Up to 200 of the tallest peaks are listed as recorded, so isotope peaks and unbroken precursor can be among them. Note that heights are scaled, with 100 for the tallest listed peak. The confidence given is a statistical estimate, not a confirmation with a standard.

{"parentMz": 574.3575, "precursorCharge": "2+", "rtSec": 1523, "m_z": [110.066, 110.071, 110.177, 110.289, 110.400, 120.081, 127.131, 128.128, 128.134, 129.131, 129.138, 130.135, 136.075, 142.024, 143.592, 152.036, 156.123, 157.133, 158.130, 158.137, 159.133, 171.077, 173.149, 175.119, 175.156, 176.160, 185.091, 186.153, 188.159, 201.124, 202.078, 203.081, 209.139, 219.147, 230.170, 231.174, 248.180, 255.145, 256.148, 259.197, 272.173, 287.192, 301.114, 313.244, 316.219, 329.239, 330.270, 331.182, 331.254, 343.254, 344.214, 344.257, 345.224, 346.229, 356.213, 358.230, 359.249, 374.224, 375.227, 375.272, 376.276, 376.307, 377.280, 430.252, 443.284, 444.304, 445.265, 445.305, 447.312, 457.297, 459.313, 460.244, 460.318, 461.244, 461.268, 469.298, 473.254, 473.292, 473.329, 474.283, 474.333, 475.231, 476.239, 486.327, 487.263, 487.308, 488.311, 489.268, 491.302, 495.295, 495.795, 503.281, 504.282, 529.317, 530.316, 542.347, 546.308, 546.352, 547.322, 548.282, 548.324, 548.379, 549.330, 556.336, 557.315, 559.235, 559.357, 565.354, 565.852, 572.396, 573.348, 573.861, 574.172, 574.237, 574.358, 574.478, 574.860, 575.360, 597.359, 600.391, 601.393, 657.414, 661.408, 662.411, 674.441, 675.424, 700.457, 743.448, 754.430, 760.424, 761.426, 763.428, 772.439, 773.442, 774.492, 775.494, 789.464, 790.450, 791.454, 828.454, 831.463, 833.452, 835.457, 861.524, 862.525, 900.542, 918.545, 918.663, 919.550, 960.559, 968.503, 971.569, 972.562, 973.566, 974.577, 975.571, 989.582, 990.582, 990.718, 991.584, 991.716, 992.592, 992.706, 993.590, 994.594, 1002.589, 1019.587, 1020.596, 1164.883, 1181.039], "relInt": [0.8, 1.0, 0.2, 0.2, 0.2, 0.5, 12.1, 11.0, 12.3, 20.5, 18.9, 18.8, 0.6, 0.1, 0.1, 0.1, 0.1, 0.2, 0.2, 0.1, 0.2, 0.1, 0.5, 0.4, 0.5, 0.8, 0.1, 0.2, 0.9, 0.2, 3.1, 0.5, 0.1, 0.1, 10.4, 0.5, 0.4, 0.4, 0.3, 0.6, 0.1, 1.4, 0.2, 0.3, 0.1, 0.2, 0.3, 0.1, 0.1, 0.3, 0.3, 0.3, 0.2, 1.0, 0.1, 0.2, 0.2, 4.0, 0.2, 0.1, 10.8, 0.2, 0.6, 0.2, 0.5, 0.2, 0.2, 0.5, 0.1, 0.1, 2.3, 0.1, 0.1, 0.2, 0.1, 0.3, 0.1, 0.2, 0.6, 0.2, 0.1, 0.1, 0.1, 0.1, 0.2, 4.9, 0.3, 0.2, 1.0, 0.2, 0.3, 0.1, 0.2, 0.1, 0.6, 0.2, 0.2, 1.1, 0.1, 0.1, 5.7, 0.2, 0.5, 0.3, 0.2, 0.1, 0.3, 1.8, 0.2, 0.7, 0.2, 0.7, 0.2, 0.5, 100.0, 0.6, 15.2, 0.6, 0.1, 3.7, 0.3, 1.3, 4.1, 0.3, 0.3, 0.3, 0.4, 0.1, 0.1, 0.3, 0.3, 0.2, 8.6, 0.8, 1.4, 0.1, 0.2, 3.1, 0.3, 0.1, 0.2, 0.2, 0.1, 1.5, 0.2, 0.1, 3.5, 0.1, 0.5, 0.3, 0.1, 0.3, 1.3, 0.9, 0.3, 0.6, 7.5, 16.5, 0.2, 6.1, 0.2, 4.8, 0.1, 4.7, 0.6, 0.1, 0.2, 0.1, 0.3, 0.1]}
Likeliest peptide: [TMT6plex]-GSILGDK[TMT6plex]
Match probability: 0.50
Not ruled out: [TMT6plex]-GSLIGDK[TMT6plex] (confidence 0.50)
Explained peaks, assuming the first: reporter ion = 127.131, reporter ion = 128.128, reporter ion = 128.134, reporter ion = 129.131, reporter ion = 129.138, reporter ion = 130.135, int(SI) = 201.124, cleaved tag = 230.170, cleaved tag isotope = 231.174, a1 = 259.197, b1 = 287.192, a2 = 346.229, b2-H2O = 356.213, y1-NH3 = 359.249, b2 = 374.224, b2 isotope = 375.227, y1 = 376.276, y1 isotope = 377.280, a3 = 459.313, a3 isotope = 460.318, b3-H2O = 469.298, y2-H2O = 473.292, b3 = 487.308, b3 isotope = 488.311, y2 = 491.302, y3-H2O = 530.316, y3 = 548.324, y3 isotope = 549.330, p-H2O++ = 565.354, p-H2O++ isotope = 565.852, a4 = 572.396, p++ = 574.358, p++ isotope = 574.860, p++ 2nd isotope = 575.360, b4 = 600.391, b4 isotope = 601.393, b5 = 657.414, y4 = 661.408, y4 isotope = 662.411, b6-H2O = 754.430, b6 = 772.439, b6 isotope = 773.442, y5 = 774.492, y5 isotope = 775.494, y6 = 861.524, y6 isotope = 862.525

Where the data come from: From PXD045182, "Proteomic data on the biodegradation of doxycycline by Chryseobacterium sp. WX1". Sample source (organism): Chryseobacterium sp. P567. Recorded for this sample: strain: WX1; material: cells; time: 24 h; medium: doxycycline degradation medium. Proteolysis was carried out with trypsin. Measured on Orbitrap Exploris 480 (HCD).